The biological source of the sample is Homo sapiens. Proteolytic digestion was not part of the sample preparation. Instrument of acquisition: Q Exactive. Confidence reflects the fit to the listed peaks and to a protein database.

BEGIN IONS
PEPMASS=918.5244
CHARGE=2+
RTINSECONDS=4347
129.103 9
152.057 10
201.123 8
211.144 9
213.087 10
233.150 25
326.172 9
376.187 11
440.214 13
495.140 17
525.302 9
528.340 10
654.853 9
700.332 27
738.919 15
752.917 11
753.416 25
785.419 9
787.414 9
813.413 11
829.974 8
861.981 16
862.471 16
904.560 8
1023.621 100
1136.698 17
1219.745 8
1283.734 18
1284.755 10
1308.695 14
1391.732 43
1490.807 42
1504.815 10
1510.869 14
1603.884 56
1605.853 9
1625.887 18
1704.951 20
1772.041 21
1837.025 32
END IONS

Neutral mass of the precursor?
The neutral mass is 1835.034 Da, from (m/z − 1.00728) × 2.

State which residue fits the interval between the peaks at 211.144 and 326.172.
A gap of 115.028 fits aspartate (D), residue mass 115.027.

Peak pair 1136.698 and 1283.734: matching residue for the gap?
A difference of 147.036 is observed; it matches methionine (M) with oxidation, residue mass 147.035.

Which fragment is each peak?
201.123 (internal-VT) | 211.144 (b2) | 213.087 (internal-PD) | 233.150 (y2) | 326.172 (b3) | 440.214 (b5) | 528.340 (y5) | 654.853 (b12^2) | 700.332 (b7) | 752.917 (b14^2) | 785.419 (a8) | 813.413 (b8) | 829.974 (y16-CH4SO^2) | 861.981 (y16^2) | 1023.621 (y9) | 1136.698 (y10) | 1219.745 (y11-CH4SO) | 1283.734 (y11) | 1308.695 (b12) | 1504.815 (b14) | 1510.869 (y14) | 1603.884 (b15) | 1625.887 (y15) | 1704.951 (b16)

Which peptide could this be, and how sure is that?
IPDGGLM(ox)LPLREPVVTL
Posterior probability: 0.99
Close rivals: -

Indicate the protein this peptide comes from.
Coronin-1A (CORO1A, P31146), residues 111 to 127.

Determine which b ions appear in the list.
b2, b3, b5, b7, b8, b12, b14, b15 and b16.

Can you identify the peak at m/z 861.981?
At m/z 861.981 the ion is y16^2, which denotes the last 16 residues (PDGGLMLPLREPVVTL), charge 2+.

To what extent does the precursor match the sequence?
Taking 918.5186 as the calculated m/z, the error equals +6.3 ppm.